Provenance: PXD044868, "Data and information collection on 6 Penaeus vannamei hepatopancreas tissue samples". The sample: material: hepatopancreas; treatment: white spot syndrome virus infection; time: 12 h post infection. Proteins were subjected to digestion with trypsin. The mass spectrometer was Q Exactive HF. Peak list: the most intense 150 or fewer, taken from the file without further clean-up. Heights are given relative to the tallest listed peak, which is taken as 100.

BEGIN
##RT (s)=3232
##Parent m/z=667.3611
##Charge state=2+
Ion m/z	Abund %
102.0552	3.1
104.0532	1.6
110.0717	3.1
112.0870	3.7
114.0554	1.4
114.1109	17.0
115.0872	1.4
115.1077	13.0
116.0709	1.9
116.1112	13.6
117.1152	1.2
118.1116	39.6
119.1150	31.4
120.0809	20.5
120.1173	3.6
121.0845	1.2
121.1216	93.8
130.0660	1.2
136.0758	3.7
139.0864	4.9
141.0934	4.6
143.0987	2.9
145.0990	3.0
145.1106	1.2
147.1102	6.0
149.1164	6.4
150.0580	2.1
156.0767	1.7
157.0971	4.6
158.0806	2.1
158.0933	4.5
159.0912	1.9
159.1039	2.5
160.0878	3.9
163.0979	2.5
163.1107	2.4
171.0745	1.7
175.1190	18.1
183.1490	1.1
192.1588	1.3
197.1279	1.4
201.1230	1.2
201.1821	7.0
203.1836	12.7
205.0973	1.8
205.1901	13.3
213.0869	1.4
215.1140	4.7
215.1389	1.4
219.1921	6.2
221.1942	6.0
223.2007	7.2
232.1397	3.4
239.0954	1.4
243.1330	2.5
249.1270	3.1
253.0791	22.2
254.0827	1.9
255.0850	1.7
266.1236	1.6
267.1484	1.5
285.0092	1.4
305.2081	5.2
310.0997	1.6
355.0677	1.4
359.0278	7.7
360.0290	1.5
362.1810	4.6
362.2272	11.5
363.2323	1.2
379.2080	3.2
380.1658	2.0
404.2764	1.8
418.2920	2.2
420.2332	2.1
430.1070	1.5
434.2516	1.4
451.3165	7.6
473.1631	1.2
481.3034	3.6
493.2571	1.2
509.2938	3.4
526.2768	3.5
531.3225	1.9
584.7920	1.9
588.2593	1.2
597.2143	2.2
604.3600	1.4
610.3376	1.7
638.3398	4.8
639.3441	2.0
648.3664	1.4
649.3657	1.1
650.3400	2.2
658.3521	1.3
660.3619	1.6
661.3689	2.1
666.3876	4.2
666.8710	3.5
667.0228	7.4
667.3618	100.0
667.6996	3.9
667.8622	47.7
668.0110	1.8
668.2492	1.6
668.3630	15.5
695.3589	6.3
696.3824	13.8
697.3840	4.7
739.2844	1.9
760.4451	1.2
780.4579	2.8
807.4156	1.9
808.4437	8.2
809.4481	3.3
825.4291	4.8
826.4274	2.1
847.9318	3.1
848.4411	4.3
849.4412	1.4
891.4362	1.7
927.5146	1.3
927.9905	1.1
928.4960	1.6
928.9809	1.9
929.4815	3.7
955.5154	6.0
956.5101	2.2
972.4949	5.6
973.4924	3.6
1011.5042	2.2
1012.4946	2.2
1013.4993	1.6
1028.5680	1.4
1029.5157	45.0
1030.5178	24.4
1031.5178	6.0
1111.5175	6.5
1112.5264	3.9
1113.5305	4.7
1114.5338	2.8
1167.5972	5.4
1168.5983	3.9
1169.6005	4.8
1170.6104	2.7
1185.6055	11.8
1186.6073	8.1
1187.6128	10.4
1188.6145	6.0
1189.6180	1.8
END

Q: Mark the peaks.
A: y1+ (175.1190); y2+ (232.1397); y3+ (379.2080); y4+ (526.2768); y6+ (696.3824); y7+ (825.4291); y8+ (972.4949); b1+ (362.2272); b2+ (509.2938); b3+ (638.3398); b4+ (695.3589); b5+ (808.4437); b6+ (955.5154); y1-NH3+ (158.0933); y2-NH3+ (215.1140); y3-NH3+ (362.1810); y7-H2O+ (807.4156); a2+ (481.3034); a3+ (610.3376); a5+ (780.4579); parent-H2O++ (658.3521); parent++ (667.3618); imm E (102.0552); imm R-NH3 (112.0870); reporter ion (114.1109); reporter ion (115.1077); reporter ion (116.1112); reporter ion (117.1152); reporter ion (118.1116); reporter ion (119.1150); reporter ion (120.1173); reporter ion (121.1216); b1+ M+1 (363.2323); b3+ M+1 (639.3441); parent++ M+1 (667.8622); parent++ M+2 (668.3630); y6+ M+1 (697.3840); b5+ M+1 (809.4481); y7+ M+1 (826.4274); y8+ M+1 (973.4924)

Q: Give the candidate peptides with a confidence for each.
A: {"(itraq8)-GFEGLFFGR": 0.99}